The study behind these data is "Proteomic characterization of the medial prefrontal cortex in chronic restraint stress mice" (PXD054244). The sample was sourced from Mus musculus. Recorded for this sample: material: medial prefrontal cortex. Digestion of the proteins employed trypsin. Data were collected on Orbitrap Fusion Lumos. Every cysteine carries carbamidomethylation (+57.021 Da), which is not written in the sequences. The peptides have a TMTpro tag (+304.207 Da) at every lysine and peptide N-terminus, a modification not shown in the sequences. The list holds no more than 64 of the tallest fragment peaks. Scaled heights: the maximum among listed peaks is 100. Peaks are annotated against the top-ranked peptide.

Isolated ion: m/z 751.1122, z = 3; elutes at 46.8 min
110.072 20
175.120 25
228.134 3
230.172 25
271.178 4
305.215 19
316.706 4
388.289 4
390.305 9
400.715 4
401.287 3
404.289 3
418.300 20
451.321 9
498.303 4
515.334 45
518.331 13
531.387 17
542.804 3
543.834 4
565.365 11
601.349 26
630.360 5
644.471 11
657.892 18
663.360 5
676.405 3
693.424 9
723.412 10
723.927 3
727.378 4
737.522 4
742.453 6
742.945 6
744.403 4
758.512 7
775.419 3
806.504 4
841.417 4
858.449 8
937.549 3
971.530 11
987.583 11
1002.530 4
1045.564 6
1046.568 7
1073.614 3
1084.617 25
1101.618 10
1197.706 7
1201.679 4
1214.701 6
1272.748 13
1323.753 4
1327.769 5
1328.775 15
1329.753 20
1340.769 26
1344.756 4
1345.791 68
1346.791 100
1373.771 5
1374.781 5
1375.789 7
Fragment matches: 451.321 is y1 +K | 565.365 is y2 +N | 693.424 is y3 +Q | 806.504 is y4 +I | 937.549 is y5 +M | 737.522 is b1 +K | 543.834 is b3²⁺ +WY | 601.349 is b4²⁺ +D | 657.892 is b5²⁺ +L | 723.412 is b6²⁺ +M | 305.215 is whole tag
Peptide call: KWYDLMIQNK (confidence 0.90)
PTMs: only the fixed ones; Calculated monoisotopic mass: 2250.3016 Da; From protein: Succinate-semialdehyde dehydrogenase, mitochondrial (Aldh5a1, Q8BWF0); Observed mass: 2250.315 Da; Order not shown by the fragments: W2-Y3